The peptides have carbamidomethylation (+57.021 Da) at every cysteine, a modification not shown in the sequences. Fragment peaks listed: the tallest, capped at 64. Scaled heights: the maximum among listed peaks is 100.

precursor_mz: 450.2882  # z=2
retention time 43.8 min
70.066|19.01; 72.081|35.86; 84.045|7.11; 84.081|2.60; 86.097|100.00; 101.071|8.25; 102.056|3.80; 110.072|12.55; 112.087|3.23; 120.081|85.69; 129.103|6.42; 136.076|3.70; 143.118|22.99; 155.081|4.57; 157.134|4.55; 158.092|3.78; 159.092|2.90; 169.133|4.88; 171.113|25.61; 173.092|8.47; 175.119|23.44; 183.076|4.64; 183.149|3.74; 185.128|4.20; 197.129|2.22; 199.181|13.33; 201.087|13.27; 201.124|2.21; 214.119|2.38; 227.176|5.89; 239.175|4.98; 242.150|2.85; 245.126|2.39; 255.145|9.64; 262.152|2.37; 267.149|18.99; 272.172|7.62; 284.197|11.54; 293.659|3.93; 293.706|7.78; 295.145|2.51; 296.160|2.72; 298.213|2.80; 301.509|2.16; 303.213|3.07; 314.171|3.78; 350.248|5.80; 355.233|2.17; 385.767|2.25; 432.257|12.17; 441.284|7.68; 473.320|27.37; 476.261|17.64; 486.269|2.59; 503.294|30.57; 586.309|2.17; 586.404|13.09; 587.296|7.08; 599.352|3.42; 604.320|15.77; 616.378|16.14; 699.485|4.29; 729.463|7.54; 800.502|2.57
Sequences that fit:
1. VALLAGISR [0.99]
Mods: none
Calculated monoisotopic mass: 898.5600 Da
Precursor error: +2.0 ppm
Share of listed intensity explained: 50%
Backbone bonds with an ion: 7 of 8
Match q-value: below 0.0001
Source protein: Uncharacterized protein (OGH68_24900, A0ABY6IBX6)
Precursor neutral mass: 898.562 Da
Residues the ladder does not order: G6-I7
Annotation:
- y1, 175.119
- y2, 262.152
- y4, 432.257
- y5, 503.294
- y6, 616.378
- y7, 729.463
- y8, 800.502
- b2, 171.113
- b3, 284.197
- y1-NH3, 158.092
- y2-NH3, 245.126
- y5-NH3, 486.269
- y6-NH3, 599.352
- a2, 143.118
- prec-H2O²⁺, 441.284
- int. AL-CO, 157.134
- int. AL, 185.128
- int. LL-CO, 199.181
- int. IS, 201.124
- int. LL, 227.176
- int. LAG, 242.150
- int. ALL, 298.213
- int. LLAG, 355.233
- immonium V, 72.081
- immonium L/I, 86.097
- immonium R-NH3, 112.087

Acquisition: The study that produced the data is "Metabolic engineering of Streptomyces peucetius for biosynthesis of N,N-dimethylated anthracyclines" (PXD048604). Species: Streptomyces peucetius subsp. caesius. Digestion enzyme: trypsin. For these measurements the instrument was Q Exactive HF and fragmentation was done by HCD.